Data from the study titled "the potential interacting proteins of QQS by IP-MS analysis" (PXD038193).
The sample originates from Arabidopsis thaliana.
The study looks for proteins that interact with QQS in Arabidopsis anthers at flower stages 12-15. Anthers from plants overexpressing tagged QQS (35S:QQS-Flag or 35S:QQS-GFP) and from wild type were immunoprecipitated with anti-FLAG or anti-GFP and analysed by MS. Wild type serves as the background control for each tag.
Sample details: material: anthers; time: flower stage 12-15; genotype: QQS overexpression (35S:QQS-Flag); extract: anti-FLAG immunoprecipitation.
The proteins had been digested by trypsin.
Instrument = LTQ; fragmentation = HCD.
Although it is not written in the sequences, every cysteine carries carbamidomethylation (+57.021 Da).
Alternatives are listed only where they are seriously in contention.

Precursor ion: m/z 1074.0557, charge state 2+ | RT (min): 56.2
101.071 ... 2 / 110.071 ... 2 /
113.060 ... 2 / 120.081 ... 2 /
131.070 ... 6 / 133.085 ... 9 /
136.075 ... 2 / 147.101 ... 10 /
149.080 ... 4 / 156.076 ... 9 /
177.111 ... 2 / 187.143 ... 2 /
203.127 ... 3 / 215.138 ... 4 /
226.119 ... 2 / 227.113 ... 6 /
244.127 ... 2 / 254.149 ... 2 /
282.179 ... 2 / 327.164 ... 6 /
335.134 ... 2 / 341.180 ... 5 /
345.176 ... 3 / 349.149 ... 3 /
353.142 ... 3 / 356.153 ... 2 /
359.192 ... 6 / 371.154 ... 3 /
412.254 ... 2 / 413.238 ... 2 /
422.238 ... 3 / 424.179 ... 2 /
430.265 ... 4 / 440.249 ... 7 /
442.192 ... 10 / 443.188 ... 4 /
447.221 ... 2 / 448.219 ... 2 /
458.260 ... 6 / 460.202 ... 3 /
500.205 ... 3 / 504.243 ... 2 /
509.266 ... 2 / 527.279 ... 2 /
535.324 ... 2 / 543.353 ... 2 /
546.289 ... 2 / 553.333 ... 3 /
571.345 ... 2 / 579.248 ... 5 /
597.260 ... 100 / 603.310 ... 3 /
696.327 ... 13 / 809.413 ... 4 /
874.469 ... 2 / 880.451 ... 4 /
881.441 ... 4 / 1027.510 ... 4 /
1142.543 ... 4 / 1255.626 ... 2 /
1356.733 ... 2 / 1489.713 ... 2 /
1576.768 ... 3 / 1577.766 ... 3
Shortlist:
  LTGSVLSSFLDFALVPGSEAH (confidence 50%)
  LTGSVISSFLDFALVPGSEAH (confidence 50%)
These differ only by I and L, which have the same mass.
Ion assignments (first sequence):
mz,ion
110.071,imm. H
120.081,imm. F
156.076,y1
187.143,a2
215.138,b2
226.119,internal GSV-H2O
227.113,y2
244.127,internal GSV
254.149,b3-H2O
341.180,b4-H2O
345.176,internal TGSV
356.153,y3
359.192,b4
371.154,internal PGSE
430.265,a5
440.249,b5-H2O
442.192,internal PGSEA
443.188,y4
447.221,internal LDFA
458.260,b5
500.205,y5
553.333,b6-H2O
571.345,b6
579.248,y6-H2O
597.260,y6
696.327,y7
809.413,y8
874.469,b9-H2O
880.451,y9
1027.510,y10
1142.543,y11
1255.626,y12
1489.713,y14
1576.768,y15
1577.766,y15 M+1